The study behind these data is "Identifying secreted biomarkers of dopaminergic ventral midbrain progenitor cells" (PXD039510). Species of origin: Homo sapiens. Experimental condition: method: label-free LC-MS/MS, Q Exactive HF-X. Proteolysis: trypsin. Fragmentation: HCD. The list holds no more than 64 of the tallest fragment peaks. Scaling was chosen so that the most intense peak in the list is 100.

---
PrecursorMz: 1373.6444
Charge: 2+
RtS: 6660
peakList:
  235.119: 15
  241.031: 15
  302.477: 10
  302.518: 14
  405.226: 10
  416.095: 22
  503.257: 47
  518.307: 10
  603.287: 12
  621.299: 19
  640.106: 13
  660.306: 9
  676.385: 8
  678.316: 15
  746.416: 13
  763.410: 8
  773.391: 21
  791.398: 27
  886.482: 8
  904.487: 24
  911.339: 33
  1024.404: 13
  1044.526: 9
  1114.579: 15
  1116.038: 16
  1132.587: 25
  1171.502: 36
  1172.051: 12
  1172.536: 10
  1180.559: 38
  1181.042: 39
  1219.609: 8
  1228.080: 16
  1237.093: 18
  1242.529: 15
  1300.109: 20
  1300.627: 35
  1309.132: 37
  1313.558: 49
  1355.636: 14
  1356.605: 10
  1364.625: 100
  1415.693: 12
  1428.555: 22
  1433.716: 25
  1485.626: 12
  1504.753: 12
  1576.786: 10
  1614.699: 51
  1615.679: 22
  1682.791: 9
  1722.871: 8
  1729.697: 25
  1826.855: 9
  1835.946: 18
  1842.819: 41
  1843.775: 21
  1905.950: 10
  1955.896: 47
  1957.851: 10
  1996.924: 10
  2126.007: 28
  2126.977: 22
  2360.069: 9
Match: EVGTPHGIILDSVDAAFIC[Glutathione]PGSSR
Estimated confidence: 0.90
Modifications: glutathionylation on C19
Elemental formula: C116H184N32O41S2
Theoretical neutral mass: 2745.2738 Da
Error: +0.2 ppm
Matched intensity: 71%
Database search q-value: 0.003
Protein's organism: Homo sapiens
Peak identities: 235.119 PH internal; 405.226 PHGI internal; 503.257 y5; 518.307 PHGII internal; 603.287 b6-H2O; 621.299 b6; 660.306 b7-H2O; 678.316 b7; 763.410 a8; 773.391 b8-H2O; 791.398 b8; 886.482 b9-H2O; 904.487 b9; 911.339 y6; 1024.404 y7; 1114.579 b11-H2O; 1132.587 b11; 1171.502 y8; 1172.051 y20-NH3++; 1180.559 y20++; 1219.609 b12; 1242.529 y9; 1300.109 y23-H2O++; 1300.627 y23-NH3++; 1309.132 y23++; 1313.558 y10; 1364.625 prec-H2O++; 1415.693 b14-H2O; 1433.716 b14; 1504.753 b15; 1614.699 y13; 1722.871 b17; 1729.697 y14; 1835.946 b18; 1842.819 y15; 1955.896 y16; 2126.007 y18; 2360.069 y20